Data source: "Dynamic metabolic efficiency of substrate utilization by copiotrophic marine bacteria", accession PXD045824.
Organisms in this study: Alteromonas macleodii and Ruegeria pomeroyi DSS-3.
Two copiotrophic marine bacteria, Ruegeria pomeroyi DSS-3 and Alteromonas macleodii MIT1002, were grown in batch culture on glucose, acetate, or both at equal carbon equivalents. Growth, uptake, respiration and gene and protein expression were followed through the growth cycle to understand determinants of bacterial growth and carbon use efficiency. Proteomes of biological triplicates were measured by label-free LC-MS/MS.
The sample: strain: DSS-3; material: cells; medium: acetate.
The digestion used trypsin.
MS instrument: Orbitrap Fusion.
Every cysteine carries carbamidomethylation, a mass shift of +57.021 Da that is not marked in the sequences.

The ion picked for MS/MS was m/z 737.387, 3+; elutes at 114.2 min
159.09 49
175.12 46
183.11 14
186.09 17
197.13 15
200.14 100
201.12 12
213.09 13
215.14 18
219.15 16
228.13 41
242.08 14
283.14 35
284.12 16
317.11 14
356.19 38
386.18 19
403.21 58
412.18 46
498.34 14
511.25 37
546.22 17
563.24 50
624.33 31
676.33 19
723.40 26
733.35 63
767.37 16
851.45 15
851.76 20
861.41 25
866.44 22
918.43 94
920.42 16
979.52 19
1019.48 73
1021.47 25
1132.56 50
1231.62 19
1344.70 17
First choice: NIQPGQEVLVLTGQGLCPMR, secure, 99%
Modifications: only the fixed ones; Intensity explained: 79%; Species: Ruegeria pomeroyi; Measured neutral mass: 2209.139 Da; Residues whose order the peaks leave open: N1-I2, P4-E7, P18-M19
Annotation:
175.12,y(1)
403.21,y(3)
563.24,y(4)
676.33,y(5)
733.35,y(6)
861.41,y(7)
918.43,y(8)
1019.48,y(9)
1132.56,y(10)
1231.62,y(11)
1344.70,y(12)
228.13,b(2)
356.19,b(3)
767.37,b(7)
866.44,b(8)
979.52,b(9)
386.18,y(3)-NH3
546.22,y(4)-NH3
200.14,a(2)
186.09,internal GQ
197.13,internal LT-H2O
215.14,internal LT
283.14,internal QPG
412.18,internal PGQE
511.25,internal PGQEV
624.33,internal PGQEVL